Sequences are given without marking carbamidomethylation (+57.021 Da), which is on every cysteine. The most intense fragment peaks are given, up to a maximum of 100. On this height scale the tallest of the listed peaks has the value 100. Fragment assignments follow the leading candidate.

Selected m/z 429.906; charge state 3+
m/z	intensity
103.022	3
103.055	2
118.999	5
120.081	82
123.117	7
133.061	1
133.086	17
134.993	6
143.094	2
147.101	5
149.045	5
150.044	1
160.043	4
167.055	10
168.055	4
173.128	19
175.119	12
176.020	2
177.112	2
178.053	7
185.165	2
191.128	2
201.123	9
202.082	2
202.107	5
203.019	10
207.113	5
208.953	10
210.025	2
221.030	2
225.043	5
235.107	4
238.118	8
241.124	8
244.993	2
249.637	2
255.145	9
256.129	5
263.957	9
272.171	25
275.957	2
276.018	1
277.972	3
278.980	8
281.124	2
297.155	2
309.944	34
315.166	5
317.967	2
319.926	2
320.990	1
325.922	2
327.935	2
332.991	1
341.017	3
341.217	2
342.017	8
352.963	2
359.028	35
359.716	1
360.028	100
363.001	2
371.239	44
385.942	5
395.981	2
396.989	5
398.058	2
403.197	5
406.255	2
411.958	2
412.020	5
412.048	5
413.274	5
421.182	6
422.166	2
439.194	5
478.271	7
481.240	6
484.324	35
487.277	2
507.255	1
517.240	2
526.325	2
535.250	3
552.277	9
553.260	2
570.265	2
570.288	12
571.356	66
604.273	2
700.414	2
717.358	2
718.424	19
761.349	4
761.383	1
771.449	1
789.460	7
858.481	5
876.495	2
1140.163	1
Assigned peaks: immonium F = 120.081; a2 = 173.128; y1 = 175.119; b2 = 201.123; internal SN = 202.082; internal FS-CO = 207.113; internal FS = 235.107; internal PSA-H2O = 238.118; y2-NH3 = 255.145; internal PSA = 256.129; y2 = 272.171; b3-H2O = 297.155; b3 = 315.166; y6(2+) = 359.716; y3 = 371.239; internal PSAF = 403.197; y9-H2O(2+) = 478.271; b5-H2O = 481.240; y4 = 484.324; y9(2+) = 487.277; b6-H2O = 552.277; b6-NH3 = 553.260; b6 = 570.288; y5 = 571.356; y6-H2O = 700.414; b7 = 717.358; y6 = 718.424; y7-H2O = 771.449; y7 = 789.460; y8-H2O = 858.481; y8 = 876.495
Assignment: ISNPSAFSIVPR
Posterior probability: 99%
Formula: C58H94N16O17; Explained intensity: 50%; Cleavages seen: 10 of 11; Measured neutral mass: 1286.696 Da; Order not fixed by the main ion series: I1-S2

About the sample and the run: Species sampled: Homo sapiens. Conditions of this sample: strain: U2OS; material: cells; extract: SUMO-modified peptides enriched; method: Q Exactive HF, unfractionated; fraction: unfractionated. Proteolytic enzyme: trypsin. Fragment ions were generated by HCD.